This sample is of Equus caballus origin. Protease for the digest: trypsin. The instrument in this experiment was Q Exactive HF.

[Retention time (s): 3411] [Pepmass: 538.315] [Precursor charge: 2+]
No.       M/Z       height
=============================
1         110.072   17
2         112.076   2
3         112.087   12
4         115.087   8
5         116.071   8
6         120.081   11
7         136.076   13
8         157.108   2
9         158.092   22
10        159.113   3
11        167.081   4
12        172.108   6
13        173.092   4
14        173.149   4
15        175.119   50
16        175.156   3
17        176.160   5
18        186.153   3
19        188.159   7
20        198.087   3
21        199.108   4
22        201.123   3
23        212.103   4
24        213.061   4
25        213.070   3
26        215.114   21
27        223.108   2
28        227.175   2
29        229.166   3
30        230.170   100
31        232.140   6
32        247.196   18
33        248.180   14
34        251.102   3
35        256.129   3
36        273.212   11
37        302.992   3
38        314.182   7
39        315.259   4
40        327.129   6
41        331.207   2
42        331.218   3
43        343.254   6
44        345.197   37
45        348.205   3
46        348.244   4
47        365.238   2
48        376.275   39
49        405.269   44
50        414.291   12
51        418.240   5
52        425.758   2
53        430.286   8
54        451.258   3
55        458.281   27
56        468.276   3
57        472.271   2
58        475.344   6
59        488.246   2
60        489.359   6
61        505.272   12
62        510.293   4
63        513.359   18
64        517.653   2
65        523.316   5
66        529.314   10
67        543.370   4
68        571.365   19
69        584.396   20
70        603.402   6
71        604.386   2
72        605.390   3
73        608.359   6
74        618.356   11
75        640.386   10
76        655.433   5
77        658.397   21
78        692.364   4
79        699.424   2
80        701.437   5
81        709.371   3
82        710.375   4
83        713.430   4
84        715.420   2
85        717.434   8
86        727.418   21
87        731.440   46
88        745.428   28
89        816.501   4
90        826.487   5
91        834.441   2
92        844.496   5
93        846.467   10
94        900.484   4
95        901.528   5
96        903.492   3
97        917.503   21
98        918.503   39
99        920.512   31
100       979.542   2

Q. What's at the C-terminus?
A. Residue: arginine (R).

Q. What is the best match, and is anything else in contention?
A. (tmt)-DLLSSVGR
Conf.: 0.99

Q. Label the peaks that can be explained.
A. 175.119 (y1); 232.140 (y2); 331.207 (y3); 418.240 (y4); 505.272 (y5); 618.356 (y6); 731.440 (y7); 345.197 (b1); 458.281 (b2); 571.365 (b3); 658.397 (b4); 745.428 (b5); 844.496 (b6); 157.108 (y1-18); 158.092 (y1-17); 215.114 (y2-17); 314.182 (y3-17); 488.246 (y5-17); 713.430 (y7-18); 640.386 (b4-18); 727.418 (b5-18); 826.487 (b6-18); 430.286 (a2); 543.370 (a3); 717.434 (a5); 816.501 (a6); 529.314 (precursor-18(2+)); 112.087 (R-17 immonium); 230.170 (whole tag)

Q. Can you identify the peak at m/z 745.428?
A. The ion b5 accounts for m/z 745.428: the first 5 residues (DLLSS), charge 1+.

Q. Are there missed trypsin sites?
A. Count: 0.

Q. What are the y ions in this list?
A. y1, y2, y3, y4, y5, y6 and y7.

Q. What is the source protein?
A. Annexin (ANXA7, A0A5F5PP70), residues 390 to 397.